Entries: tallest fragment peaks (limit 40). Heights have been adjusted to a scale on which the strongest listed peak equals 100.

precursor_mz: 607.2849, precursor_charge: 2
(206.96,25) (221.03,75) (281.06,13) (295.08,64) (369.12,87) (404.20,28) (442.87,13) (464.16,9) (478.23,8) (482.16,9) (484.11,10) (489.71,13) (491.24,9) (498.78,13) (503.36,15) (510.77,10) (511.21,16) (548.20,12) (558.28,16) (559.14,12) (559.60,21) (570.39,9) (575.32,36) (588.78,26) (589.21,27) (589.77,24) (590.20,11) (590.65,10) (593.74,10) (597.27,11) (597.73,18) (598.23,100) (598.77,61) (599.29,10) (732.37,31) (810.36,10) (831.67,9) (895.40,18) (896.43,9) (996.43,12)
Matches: {"NCTYTQVQTR": "99%"}
Calculated monoisotopic mass: 1212.5557 Da | Backbone bonds with an ion: 5 of 9 | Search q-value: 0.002
Explained peaks:
y3	404.20
b4-H2O	464.16
b4	482.16
y8++	498.78
y4	503.36
precursor-H2O++	598.23
y6	732.37
b7	810.36
y7	895.40
y7 M+1	896.43
y8	996.43

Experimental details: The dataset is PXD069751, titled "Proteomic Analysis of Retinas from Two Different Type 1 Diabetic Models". organism=Mus musculus. The study compares retinal proteomes of two mouse models of type 1 diabetic retinopathy, the genetic Ins2 Akita model and streptozotocin-induced diabetes, each against age-matched wild-type controls about 16 weeks after diabetes onset. Sample conditions: material: retina. Proteins were digested with trypsin. Acquisition details: instrument Orbitrap Eclipse, fragmentation CID. Fragments were measured at unit resolution, so match them within 0.5 m/z.